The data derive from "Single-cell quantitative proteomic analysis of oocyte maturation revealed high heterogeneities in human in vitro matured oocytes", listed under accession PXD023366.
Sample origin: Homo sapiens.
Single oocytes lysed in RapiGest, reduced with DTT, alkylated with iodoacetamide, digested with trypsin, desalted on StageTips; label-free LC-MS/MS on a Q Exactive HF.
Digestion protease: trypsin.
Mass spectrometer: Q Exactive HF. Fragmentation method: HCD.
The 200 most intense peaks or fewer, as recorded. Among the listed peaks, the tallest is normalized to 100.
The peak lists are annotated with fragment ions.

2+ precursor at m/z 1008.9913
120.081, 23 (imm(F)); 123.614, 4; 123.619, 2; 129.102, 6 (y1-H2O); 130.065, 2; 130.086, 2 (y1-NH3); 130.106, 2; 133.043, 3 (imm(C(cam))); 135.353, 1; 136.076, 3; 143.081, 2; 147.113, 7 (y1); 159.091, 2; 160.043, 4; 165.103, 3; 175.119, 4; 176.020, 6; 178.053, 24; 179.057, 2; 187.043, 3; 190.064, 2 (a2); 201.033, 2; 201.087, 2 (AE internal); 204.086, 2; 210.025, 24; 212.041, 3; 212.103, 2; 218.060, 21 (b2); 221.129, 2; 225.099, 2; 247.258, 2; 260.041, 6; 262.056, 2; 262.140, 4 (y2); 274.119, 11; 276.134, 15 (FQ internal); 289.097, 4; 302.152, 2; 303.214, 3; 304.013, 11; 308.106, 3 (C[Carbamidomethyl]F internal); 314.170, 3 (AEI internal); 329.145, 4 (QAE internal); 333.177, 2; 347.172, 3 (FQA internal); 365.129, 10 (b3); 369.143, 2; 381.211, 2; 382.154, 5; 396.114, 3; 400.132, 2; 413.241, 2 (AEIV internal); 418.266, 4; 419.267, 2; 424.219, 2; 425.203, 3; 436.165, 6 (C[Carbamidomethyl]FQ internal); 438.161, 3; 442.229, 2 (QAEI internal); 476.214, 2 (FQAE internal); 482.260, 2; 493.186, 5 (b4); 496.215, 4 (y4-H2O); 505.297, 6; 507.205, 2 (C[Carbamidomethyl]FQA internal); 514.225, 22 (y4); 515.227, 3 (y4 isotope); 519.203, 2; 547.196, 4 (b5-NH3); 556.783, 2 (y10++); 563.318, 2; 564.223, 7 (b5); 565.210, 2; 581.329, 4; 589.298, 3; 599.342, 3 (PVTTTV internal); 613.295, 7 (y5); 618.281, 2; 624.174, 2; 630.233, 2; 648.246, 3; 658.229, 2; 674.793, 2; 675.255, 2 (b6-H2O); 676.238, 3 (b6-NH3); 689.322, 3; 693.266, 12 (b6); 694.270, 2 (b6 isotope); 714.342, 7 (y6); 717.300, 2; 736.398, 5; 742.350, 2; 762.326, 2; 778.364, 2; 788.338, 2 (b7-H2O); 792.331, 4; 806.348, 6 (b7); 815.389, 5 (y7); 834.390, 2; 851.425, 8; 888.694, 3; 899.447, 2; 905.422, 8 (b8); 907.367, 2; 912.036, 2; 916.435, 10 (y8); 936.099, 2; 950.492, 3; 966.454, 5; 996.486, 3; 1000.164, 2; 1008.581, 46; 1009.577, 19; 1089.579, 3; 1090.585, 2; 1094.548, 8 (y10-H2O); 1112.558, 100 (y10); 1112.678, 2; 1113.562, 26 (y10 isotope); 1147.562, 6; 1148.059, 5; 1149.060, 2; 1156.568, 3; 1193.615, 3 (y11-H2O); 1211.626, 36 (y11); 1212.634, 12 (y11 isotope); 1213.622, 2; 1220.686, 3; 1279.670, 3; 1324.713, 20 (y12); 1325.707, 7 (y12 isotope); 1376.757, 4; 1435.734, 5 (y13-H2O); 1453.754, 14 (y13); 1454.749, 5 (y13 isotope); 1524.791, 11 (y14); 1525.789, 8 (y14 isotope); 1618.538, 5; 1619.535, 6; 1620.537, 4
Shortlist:
1. GC[Carbamidomethyl]FQAEIVPVTTTVHDDK, very high, 99%
Modified residues: carbamidomethylation on C2 | Explained intensity: 57% | Backbone bonds with an ion: 14 of 17 | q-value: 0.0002 | Organism: Homo sapiens | Order not shown by the fragments: G1-C2, P9-V10, H15-D16